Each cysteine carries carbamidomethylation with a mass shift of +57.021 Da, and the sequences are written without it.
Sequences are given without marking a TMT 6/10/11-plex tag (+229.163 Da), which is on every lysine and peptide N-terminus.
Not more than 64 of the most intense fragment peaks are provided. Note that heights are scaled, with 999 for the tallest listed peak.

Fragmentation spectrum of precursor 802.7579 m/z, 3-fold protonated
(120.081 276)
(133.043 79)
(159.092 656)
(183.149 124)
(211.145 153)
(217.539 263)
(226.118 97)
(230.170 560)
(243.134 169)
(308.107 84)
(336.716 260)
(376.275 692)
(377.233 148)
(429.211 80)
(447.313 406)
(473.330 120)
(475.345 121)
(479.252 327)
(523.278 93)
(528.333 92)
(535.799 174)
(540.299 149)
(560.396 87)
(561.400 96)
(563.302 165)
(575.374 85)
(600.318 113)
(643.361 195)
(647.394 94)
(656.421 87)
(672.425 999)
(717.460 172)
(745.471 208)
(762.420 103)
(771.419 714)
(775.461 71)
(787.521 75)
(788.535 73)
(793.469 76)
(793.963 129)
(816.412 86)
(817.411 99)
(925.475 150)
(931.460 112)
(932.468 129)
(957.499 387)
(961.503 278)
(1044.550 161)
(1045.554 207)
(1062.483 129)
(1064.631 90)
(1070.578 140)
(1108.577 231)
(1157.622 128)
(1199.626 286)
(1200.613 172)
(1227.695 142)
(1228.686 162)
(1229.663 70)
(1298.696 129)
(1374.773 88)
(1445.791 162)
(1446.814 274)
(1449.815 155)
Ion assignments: 376.275 = y1; 447.313 = y2; 575.374 = y3; 672.425 = y4; 336.716 = y4++; 961.503 = y6; 528.333 = b4; 643.361 = b5; 771.419 = b6; 957.499 = b7; 1070.578 = b8; 1199.626 = b9; 1298.696 = b10; 931.460 = y13-NH3++; 226.118 = internal PQ; 243.134 = internal LE; 308.107 = internal FC; 429.211 = internal WLE; 120.081 = immonium F; 133.043 = immonium C(cam); 159.092 = immonium W; 230.170 = cleaved tag
Assignment: AAGVDQWLEVFCEPQAK (confident)
Modifications: only the fixed ones
Formula: C103[13C]8H170N24[15N]2O31S
Calculated monoisotopic mass: 2405.2455 Da
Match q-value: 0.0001
Protein: XPC complex subunit, DNA damage recognition and repair factor (Xpc, D4A3D8)
Protein positions: 606-622
Species: Rattus norvegicus

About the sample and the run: The material is from Rattus norvegicus. Sample conditions: material: adenohypophysis; multiplexed conditions: negative control and GnRH (gonadorelin) treated. Protease for the digest: trypsin. The spectra come from Q Exactive HF, and fragmentation was by HCD.